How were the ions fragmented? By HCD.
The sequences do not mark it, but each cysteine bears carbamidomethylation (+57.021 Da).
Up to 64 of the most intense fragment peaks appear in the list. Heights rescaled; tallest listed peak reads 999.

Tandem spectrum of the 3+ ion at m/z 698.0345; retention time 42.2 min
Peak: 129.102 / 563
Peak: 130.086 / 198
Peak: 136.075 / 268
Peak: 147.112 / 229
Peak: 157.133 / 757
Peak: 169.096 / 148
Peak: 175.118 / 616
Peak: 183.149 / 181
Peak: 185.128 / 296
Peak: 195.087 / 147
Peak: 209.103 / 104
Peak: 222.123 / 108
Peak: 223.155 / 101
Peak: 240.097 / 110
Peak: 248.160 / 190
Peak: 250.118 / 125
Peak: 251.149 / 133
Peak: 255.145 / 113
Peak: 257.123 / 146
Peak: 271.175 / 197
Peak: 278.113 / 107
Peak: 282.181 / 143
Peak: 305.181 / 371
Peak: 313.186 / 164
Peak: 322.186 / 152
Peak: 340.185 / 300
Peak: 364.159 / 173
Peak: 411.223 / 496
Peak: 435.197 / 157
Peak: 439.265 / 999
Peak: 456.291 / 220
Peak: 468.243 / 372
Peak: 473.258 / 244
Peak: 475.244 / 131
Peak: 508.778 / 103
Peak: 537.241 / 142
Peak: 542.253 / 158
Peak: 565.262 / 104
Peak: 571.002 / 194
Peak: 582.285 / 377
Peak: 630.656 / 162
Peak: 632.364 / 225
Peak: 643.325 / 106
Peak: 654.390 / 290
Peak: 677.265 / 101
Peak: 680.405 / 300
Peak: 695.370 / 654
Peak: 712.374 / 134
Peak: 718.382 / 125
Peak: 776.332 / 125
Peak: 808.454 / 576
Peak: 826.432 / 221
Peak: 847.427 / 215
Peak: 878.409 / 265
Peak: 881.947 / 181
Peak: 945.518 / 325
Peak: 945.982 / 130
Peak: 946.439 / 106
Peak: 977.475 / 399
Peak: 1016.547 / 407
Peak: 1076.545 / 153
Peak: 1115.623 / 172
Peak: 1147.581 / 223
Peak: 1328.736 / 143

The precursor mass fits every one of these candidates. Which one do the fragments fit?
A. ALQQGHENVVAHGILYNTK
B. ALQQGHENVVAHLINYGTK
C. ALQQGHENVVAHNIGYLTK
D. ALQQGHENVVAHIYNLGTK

B, which is ALQQGHENVVAHLINYGTK.

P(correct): 99%
What each peak is: y1-H2O = 129.102; y1-NH3 = 130.086; immonium Y = 136.075; y1 = 147.112; a2 = 157.133; b2 = 185.128; GH internal = 195.087; AH internal = 209.103; HL-CO internal = 223.155; y2 = 248.160; NY-CO internal = 250.118; HL internal = 251.149; QQ internal = 257.123; NY internal = 278.113; y3 = 305.181; b3 = 313.186; AHL internal = 322.186; y4 = 468.243; y8(2+) = 473.258; y9(2+) = 508.778; y5-NH3 = 565.262; y5 = 582.285; y6 = 695.370; y7 = 808.454; y15(2+) = 826.432; b8 = 878.409; y16-NH3(2+) = 881.947; y8 = 945.518; y17-NH3(2+) = 945.982; b9 = 977.475; y9 = 1016.547; b10 = 1076.545; y10 = 1115.623; b11 = 1147.581; y12 = 1328.736